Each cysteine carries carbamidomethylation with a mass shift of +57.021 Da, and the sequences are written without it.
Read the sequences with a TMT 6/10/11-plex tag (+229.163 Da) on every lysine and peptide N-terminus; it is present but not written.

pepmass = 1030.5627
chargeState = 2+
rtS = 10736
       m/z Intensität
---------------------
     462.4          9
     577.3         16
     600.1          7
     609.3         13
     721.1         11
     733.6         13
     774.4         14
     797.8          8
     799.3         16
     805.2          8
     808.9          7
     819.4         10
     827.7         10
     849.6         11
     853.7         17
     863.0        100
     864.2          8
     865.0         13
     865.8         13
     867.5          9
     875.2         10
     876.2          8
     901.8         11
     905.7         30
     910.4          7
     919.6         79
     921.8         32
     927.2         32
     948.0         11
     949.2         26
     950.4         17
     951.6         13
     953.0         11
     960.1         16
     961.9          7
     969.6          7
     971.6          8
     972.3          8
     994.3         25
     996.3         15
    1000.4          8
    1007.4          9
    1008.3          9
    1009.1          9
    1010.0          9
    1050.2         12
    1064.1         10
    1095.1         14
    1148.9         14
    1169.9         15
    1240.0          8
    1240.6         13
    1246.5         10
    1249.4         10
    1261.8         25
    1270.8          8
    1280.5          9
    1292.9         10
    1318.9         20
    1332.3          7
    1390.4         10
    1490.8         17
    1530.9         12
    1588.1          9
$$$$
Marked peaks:
y8: 799.3
y10 +GI: 969.6
y15: 1490.8
b6: 774.4
b7 +F: 921.8
b10 +LGG: 1148.9
b11 +I: 1261.8
b12 +G: 1318.9
b14 +PD: 1530.9
b15 +G: 1588.1
b16²⁺ +H: 863.0
b17²⁺ +I: 919.6
Best candidate: LGGIGFFLGGIGPDGHIGF - 99%
Mods: only the fixed ones
Monoisotopic mass: 2059.1094 Da
Mass error: +0.7 ppm
Bonds covered: 11 of 18
Taxon: Paratrimastix pyriformis
Observed mass: 2059.111 Da
Order not shown by the fragments: L1-I4, G5-F6, L8-G9, P13-D14, G18-F19

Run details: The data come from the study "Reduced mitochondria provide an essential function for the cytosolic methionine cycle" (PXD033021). Sample from Paratrimastix pyriformis. Recorded for this sample: material: cells; tmt channels: differential centrifugation subcellular fractions (LOPIT). Digestion was done with trypsin. Instrument used: Orbitrap Fusion. Fragmentation used: CID. The fragment scans are low resolution (about ±0.5 m/z).